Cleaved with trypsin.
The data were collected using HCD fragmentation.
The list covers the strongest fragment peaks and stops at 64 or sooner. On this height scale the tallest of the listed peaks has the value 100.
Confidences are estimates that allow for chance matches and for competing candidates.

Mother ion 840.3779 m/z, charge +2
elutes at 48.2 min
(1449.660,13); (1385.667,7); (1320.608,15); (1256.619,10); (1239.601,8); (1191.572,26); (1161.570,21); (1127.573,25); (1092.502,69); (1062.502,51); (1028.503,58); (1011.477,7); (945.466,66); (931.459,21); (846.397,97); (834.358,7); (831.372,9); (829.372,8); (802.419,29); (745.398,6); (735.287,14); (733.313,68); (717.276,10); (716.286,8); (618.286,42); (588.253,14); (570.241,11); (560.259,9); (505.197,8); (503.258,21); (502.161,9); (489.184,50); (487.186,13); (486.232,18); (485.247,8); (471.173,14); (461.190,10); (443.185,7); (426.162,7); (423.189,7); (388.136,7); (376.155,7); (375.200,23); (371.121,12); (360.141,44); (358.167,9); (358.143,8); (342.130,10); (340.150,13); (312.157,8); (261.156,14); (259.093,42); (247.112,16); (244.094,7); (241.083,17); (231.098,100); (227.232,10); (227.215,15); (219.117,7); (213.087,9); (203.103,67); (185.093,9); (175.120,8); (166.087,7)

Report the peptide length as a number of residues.
Residue count: 14.

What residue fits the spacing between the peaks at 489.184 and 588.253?
A residue mass of 99.068, that of valine (V), matches the observed gap of 99.069.

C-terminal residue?
K (lysine).

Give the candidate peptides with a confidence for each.
TEEEVM(ox)VLDDQNNK (99%)

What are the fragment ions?
mz,ion
203.103,a2+
213.087,b2-H2O+
219.117,VM(ox)-CO internal
231.098,b2+
241.083,EE-H2O internal
244.094,DQ internal
247.112,VM(ox) internal
259.093,EE internal
261.156,y2+
342.130,b3-H2O+
358.143,EVM(ox)-H2O internal
360.141,b3+
375.200,y3+
376.155,EVM(ox) internal
388.136,EEE internal
461.190,a4+
471.173,b4-H2O+
485.247,y4-H2O+
486.232,y4-NH3+
489.184,b4+
503.258,y4+
505.197,EEVM(ox) internal
560.259,a5+
570.241,b5-H2O+
588.253,b5+
618.286,y5+
716.286,y6-NH3+
717.276,b6-H2O+
733.313,y6+
735.287,b6+
829.372,y7-NH3+
831.372,p-H2O++
834.358,b7+
846.397,y7+
945.466,y8+
1028.503,y9-CH4SO+
1092.502,y9+
1127.573,y10-CH4SO+
1191.572,y10+
1256.619,y11-CH4SO+
1320.608,y11+
1449.660,y12+

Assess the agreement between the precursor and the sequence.
Theoretical m/z = 840.3751, thus error = +3.4 ppm.